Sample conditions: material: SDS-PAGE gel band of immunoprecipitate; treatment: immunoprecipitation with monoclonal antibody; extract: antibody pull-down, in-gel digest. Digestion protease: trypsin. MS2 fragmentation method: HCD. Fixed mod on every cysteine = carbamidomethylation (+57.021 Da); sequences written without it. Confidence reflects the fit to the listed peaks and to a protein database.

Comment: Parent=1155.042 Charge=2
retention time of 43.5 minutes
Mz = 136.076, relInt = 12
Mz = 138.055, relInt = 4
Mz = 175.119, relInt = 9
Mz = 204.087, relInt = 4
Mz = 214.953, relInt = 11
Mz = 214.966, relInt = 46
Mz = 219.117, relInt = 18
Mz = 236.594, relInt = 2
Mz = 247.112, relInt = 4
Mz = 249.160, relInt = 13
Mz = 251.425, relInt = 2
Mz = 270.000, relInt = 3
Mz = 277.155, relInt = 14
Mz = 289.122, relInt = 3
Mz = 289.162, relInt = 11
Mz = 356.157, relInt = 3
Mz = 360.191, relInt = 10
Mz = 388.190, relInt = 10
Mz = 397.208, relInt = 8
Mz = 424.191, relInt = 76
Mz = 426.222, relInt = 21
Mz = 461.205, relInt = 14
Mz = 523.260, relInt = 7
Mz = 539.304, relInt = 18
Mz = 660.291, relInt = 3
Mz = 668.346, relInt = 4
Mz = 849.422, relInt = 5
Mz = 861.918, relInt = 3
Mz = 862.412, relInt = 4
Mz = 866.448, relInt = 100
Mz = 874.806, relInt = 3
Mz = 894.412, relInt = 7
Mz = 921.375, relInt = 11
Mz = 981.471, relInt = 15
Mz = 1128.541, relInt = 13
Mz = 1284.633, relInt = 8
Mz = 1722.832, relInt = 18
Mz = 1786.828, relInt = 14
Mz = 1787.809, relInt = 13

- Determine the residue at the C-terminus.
  Arginine, symbol R.

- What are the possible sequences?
  YIM[Oxidation]VPSGNM[Oxidation]GVFDPTEIHNR [very high]

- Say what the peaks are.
  y7 at 866.45, b3 at 424.19, y3 at 426.22, int M[Oxidation]V-CO at 219.12, y4 at 539.30, y8 at 981.47, y16 at 1786.83, int FDPT at 461.21, b2 at 277.16, a2 at 249.16, y9 at 1128.54, immonium Y at 136.08, y2 at 289.16, b3-CH4SO at 360.19, y1 at 175.12, y11 at 1284.63, b4 at 523.26, y7-NH3 at 849.42, y5 at 668.35, int M[Oxidation]V at 247.11, int PSGN at 356.16

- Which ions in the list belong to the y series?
  y1, y2, y3, y4, y5, y7, y8, y9, y11 and y16.

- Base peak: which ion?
  m/z 866.448: y7, the last 7 residues (PTEIHNR), charge 1+.

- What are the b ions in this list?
  b2, b3 and b4.

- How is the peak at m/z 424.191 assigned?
  The peak at m/z 424.191 is b3: the first 3 residues (YIM), charge 1+.